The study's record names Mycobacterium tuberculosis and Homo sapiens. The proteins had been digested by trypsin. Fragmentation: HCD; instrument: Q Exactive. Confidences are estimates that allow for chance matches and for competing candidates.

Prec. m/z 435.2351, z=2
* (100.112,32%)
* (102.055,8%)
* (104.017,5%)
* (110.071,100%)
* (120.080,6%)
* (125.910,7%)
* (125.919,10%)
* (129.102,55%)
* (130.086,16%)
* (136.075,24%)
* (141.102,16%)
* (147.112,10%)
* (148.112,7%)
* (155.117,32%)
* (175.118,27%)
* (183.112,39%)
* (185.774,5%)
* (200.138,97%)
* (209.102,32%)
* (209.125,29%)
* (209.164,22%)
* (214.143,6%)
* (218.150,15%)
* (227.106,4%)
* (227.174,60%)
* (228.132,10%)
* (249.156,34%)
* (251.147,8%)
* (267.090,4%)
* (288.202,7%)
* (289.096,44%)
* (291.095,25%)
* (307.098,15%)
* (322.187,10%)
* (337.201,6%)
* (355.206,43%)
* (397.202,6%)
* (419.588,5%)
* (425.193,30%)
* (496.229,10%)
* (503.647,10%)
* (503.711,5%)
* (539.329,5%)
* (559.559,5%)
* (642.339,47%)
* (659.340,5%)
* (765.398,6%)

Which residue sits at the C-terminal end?
Lysine [K].

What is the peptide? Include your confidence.
NLCAIHAK
Posterior probability: 0.98
Could also be: none close

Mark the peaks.
147.112 y1 +K, 218.150 y2 +A, 355.206 y3 +H, 539.329 y5 +AI, 642.339 y6 +C, 228.132 b2 +NL, 129.102 y1-H2O, 130.086 y1-NH3, 200.138 a2, 322.187 AIH internal, 425.193 CAIH internal, 110.071 immonium H

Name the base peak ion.
Peak at m/z 110.071, assigned immonium H: the immonium ion of histidine.

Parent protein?
Histone H3.3 (H3-3A, P84243, Homo sapiens), residues 109 to 116; it is shared, with other genes numbering 4.

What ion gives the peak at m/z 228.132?
m/z 228.132 is due to b2, that is, the first 2 residues (NL), charge 1+.